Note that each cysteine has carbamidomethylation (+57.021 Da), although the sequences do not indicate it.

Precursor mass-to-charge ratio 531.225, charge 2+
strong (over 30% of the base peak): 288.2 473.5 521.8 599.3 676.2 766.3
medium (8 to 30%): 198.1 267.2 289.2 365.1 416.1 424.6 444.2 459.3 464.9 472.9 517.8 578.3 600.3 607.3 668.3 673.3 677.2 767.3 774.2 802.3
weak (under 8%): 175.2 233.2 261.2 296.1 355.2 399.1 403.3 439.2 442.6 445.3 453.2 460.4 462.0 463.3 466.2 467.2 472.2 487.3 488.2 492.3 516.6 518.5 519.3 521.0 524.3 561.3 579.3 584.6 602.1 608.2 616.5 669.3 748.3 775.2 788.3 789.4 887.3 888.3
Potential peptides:
1) DGDRYS(+79.97)LR, probability 99%
Elemental formula: C40H65N14O18P
Monoisotopic mass: 1060.4339 Da
Explained intensity: 40%
Protein: Obscurin (Obscn, A2AAJ9)
Species: Mus musculus
Measured neutral mass: 1060.435 Da
Residues whose order the peaks leave open: G2-R4
Assignments: y2 = 288.2, b6-H3PO4 or y5-H3PO4 = 676.2, y7 2+ = 473.5, prec-H2O 2+ = 521.8, b6 or y5 = 774.2, b4 = 444.2, y7-H2O 2+ = 464.9, b5 = 607.3, b7 = 887.3, b7 iso1 = 888.3, y1 = 175.2, b7-H3PO4 = 789.4, b5 iso1 = 608.2

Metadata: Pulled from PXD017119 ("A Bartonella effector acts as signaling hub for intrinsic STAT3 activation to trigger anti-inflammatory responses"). The origin of the sample is Mus musculus. The sample: strain: JAWS II; extract: TiO2 phosphopeptide enrichment. Analysis was carried out on LTQ Orbitrap Elite. Fragment m/z values are accurate only to about 0.5.